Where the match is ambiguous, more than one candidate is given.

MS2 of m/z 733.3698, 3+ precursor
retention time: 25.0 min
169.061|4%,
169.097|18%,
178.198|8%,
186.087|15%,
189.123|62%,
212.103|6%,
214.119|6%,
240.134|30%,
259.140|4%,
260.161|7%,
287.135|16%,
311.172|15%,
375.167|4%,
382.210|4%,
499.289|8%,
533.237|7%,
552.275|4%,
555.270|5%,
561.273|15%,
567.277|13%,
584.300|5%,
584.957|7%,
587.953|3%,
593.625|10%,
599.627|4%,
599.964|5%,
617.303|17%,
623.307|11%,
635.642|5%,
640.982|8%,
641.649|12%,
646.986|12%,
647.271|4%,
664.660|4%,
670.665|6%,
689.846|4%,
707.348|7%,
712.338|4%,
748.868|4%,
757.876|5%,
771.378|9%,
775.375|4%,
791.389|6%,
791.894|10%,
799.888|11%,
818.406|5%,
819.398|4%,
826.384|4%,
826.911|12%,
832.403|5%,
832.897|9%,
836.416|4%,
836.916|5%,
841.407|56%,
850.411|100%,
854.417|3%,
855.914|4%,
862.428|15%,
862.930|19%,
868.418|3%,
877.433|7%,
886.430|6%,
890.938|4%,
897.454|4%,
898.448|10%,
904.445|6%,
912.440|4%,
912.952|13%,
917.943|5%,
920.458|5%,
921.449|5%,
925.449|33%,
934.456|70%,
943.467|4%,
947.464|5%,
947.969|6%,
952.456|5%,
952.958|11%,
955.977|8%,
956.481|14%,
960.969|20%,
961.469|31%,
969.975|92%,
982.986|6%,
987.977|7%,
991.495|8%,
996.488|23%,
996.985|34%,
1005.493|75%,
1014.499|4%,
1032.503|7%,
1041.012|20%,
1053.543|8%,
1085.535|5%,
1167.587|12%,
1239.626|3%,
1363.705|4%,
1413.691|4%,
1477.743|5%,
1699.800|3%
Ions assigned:
y2 +AV: 189.12
y3 +A: 260.16
y6 +PAA: 499.29
y10: 934.46
y19++: 956.48
b2 +AN: 186.09
b3 +T: 287.14
b7: 712.34
b8 +N: 826.38
b9 +V: 925.45
b10 +K: 1053.54
b11 +N: 1167.59
b11++: 584.30
b13++ +PN: 689.85
b14++ +Y: 771.38
b15++ +G: 799.89
b16 +T: 1699.80
b16++: 850.41
b19++ +PAA: 969.98
b20++ +A: 1005.49
b21++ +A: 1041.01
y11-NH3: 1014.50
y19-NH3++: 947.97
b2-NH3: 169.06
b16-H2O++: 841.41
b19-H2O++: 960.97
b19-NH3++: 961.47
b20-H2O++: 996.49
b20-NH3++: 996.99
b21-NH3++: 1032.50
a3: 259.14
a9: 897.45
int PA: 169.10
int NP: 212.10
int NV: 214.12
int PAA: 240.13
int PAAA: 311.17
int PNY: 375.17
int PAAAA: 382.21
int PNYGT: 533.24
Ranking:
  ANTPGDRNVKNPNYGTPAAAAV - 99%
Molecular formula: C93H148N30O32; Error: -0.0 ppm; Backbone bonds with an ion: 15 of 21; Protein match: Uncharacterized protein (LOC112279800, A0A2K1L873); Residues: 147-168; Taxon: Physcomitrium patens; Residues the ladder does not order: A1-N2, P4-R7, P17-A19

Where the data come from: The origin of the sample is Physcomitrium patens. Peptidomic mass spectrometry of the moss Physcomitrella patens was used to validate translation of small open reading frames predicted in long non-coding RNAs. No protease step here; the peptides were measured undigested. Instrument used: Q Exactive HF. Fragmentation used: HCD.